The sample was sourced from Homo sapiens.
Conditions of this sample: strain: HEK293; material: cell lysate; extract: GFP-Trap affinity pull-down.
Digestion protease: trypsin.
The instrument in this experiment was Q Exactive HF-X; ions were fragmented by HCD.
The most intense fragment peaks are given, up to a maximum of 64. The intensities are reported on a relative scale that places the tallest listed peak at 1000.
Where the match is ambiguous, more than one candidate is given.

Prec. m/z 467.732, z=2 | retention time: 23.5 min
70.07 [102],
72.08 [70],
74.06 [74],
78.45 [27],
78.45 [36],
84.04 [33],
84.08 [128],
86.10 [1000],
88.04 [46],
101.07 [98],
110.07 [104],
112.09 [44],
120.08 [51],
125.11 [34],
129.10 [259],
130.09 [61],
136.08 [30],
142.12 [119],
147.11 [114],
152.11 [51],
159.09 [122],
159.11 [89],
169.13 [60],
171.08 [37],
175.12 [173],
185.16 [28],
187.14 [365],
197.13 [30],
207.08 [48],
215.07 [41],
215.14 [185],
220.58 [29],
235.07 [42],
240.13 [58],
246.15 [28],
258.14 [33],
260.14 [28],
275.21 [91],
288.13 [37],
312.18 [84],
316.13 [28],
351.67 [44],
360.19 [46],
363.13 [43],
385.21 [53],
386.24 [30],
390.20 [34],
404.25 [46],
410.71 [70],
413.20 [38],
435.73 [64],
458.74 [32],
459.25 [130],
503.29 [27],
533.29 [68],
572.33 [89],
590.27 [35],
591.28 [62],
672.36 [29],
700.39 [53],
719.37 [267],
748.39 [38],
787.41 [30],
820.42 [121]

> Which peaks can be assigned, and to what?
ion	m/z
y1	175.12
y2	312.18
y3	459.25
y4	572.33
y5	700.39
y6	787.41
b2	235.07
b3	363.13
y6-H2O++	385.21
b2-CH4SO	171.08
a2	207.08
prec-CH4SO++	435.73
imm(Q-NH3)	84.04
imm(L/I)	86.10
imm(Q)	101.07
imm(H)	110.07
imm(R-NH3)	112.09
imm(F)	120.08

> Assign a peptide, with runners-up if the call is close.
M[+15.9949]SQLFHR
Match confidence: 99%
Not ruled out: none found

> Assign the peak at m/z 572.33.
The annotation at m/z 572.33 is y4, which stands for the last 4 residues (LFHR), charge 1+.